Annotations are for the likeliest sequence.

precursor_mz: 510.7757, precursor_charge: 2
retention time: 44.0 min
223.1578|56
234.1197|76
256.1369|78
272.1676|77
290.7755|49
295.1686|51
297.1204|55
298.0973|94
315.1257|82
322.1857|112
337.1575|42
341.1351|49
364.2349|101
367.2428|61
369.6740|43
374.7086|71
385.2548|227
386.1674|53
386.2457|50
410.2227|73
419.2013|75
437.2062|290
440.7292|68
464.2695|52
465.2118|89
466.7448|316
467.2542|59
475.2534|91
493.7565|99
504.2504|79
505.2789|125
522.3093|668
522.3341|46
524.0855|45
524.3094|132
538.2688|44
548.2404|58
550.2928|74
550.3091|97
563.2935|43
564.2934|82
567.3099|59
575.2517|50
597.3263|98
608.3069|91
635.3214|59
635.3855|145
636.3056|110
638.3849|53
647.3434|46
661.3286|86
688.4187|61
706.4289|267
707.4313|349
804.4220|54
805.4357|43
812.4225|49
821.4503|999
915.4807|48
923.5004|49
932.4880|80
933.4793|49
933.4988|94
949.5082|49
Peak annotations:
- 272.17: y2 +PR
- 385.25: y3 +I
- 522.31: y4 +H
- 635.39: y5 +L
- 706.43: y6 +A
- 821.45: y7 +D
- 949.51: y8 +Q
- 475.25: y8²⁺
- 315.13: b3 +AQD
- 386.17: b4 +A
- 636.31: b6 +LH
- 367.24: y3-H2O
- 505.28: y4-NH3
- 804.42: y7-NH3
- 932.49: y8-NH3
- 466.74: y8-NH3²⁺
- 297.12: b3-H2O
- 298.10: b3-NH3
- 608.31: a6
- 322.19: ALH internal
- 933.50: y8-NH3 isotope
Match: AQDALHIPR (prob. 99%)
Precursor mass error: -14.1 ppm
Intensity explained: 54%
Bonds covered: 7 of 8
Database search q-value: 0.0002
Neutral mass: 1019.537 Da
Cleavage: one end was not made by the enzyme
Order not shown by the fragments: P8-R9

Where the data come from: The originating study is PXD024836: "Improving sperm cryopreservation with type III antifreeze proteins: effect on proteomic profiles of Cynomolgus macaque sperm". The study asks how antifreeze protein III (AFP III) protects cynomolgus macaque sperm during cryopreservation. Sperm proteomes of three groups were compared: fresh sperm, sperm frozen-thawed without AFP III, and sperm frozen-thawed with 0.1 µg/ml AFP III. Washed sperm were sonicated in lysis buffer, and protein was quantified by BCA and digested with trypsin. Peptides were separated on a 25 cm C18 column with a nanoElute UHPLC and analysed label-free on a timsTOF Pro in PASEF mode. The sample: organism: Macaca fascicularis; material: sperm. Digestion protease: trypsin. Tandem mass spectra were obtained on timsTOF Pro.